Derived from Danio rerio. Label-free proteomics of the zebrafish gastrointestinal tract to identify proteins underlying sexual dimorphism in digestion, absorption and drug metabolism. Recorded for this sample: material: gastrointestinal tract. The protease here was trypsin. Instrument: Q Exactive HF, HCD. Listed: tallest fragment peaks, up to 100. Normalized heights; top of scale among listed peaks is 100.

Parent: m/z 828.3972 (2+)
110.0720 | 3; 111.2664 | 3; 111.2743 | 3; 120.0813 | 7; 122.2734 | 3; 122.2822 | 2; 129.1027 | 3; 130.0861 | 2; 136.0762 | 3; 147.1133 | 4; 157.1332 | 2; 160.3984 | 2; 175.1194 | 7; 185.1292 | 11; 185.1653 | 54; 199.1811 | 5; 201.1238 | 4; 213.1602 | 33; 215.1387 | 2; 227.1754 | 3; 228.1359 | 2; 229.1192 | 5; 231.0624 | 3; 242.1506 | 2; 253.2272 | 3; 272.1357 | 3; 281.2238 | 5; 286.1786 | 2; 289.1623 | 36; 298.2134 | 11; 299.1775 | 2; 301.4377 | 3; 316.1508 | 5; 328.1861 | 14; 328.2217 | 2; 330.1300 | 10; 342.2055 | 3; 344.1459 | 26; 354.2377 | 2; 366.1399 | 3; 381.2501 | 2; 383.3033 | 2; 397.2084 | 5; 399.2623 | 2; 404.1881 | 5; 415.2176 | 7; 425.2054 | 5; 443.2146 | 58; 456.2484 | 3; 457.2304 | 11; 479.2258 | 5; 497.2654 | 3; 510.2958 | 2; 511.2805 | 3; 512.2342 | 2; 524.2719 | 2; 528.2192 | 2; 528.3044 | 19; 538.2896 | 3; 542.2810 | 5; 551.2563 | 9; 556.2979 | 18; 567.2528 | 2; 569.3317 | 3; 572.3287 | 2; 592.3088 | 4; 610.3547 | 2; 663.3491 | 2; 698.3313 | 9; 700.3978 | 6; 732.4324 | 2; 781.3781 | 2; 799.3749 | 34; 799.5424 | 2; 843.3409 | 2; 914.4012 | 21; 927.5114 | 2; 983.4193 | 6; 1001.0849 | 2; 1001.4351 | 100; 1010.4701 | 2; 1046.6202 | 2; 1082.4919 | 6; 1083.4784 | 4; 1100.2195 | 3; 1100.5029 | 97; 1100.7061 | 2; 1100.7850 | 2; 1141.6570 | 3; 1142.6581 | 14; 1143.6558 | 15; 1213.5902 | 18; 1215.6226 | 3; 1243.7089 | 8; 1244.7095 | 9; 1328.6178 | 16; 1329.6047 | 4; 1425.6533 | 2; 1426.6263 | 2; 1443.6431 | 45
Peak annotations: 175.1194 y1 | 289.1623 y2 | 404.1881 y3 | 551.2563 y4 | 698.3313 y5 | 799.3749 y6 | 914.4012 y7 | 1001.4351 y8 | 1100.5029 y9 | 1213.5902 y10 | 1328.6178 y11 | 1443.6431 y12 | 213.1602 b2 | 328.1861 b3 | 443.2146 b4 | 556.2979 b5 | 272.1357 y2-17 | 983.4193 y8-18 | 1082.4919 y9-18 | 1083.4784 y9-17 | 1426.6263 y12-17 | 425.2054 b4-18 | 538.2896 b5-18 | 185.1653 a2 | 415.2176 a4 | 528.3044 a5 | 201.1238 internal-DI-28 | 229.1192 internal-DI | 231.0624 internal-DD | 330.1300 internal-VDD | 344.1459 internal-DDI | 120.0813 Imm-F
Possible peptides:
  LVDDIVSDTFFDNR - almost certain
PTMs: none; Chemical formula: C73H110N18O26; Calculated mass: 1654.7839 Da; Mass error: -2.4 ppm; Share of listed intensity explained: 74%; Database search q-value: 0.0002; Observed mass: 1654.780 Da; Residues whose order the peaks leave open: L1-V2